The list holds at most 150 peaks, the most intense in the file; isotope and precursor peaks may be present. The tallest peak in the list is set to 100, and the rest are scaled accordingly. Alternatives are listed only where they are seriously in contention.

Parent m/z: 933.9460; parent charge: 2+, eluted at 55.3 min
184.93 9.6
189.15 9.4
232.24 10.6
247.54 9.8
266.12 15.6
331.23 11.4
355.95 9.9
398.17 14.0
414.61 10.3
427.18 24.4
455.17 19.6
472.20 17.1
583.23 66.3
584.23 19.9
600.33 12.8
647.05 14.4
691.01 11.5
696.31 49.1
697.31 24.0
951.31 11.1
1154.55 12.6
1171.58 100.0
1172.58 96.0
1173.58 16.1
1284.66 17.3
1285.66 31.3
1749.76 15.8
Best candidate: GEMHQIPTMQNGPDLAK
Confidence: 0.90
Mods: none; Chemical formula: C78H127N23O26S2; Error: +0.6 ppm; Matched intensity: 74%; Bonds covered: 5 of 16; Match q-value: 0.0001
Explained peaks: int(HQ) = 266.12; y3 = 331.23; a4 = 427.18; b4 = 455.17; b5 = 583.23; b5+i = 584.23; y6 = 600.33; b6 = 696.31; b6+i = 697.31; y11-NH3 = 1154.55; y11 = 1171.58; y11+i = 1172.58; y11+2i = 1173.58; y12 = 1284.66

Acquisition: The sample is from Sparus aurata. Recorded for this sample: material: skin mucus; treatment: hypoxia. The peptides result from digestion with trypsin. Source instrument: Q Exactive.